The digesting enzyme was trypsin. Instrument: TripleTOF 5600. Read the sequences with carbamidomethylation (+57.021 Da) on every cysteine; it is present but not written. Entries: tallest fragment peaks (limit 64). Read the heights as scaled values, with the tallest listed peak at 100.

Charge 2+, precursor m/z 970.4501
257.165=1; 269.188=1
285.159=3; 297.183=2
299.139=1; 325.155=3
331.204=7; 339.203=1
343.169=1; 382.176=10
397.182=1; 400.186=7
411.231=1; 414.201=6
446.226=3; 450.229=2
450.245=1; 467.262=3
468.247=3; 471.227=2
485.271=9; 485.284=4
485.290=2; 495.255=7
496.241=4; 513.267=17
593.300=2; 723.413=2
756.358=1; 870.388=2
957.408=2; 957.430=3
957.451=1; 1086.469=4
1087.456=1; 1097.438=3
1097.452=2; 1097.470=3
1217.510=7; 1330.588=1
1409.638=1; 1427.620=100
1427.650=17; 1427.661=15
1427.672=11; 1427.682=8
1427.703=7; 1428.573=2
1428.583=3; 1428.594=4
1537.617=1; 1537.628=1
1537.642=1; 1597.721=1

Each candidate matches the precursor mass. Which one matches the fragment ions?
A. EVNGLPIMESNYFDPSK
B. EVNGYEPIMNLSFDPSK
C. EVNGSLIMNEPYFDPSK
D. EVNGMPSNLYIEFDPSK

EVNGLPIMESNYFDPSK, candidate A. Per candidate, the matched b and y ions number 12 for A, 3 for B, 4 for C and 3 for D.

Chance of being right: 0.99
Annotated peaks: 446.226 (y4) | 593.300 (y5) | 756.358 (y6) | 870.388 (y7) | 957.430 (y8) | 1086.469 (y9) | 1217.510 (y10) | 1330.588 (y11) | 1427.650 (y12) | 400.186 (b4) | 513.267 (b5) | 723.413 (b7) | 1409.638 (y12-H2O) | 325.155 (b3-H2O) | 382.176 (b4-H2O) | 495.255 (b5-H2O) | 496.241 (b5-NH3) | 485.271 (a5) | 471.227 (int. PIME)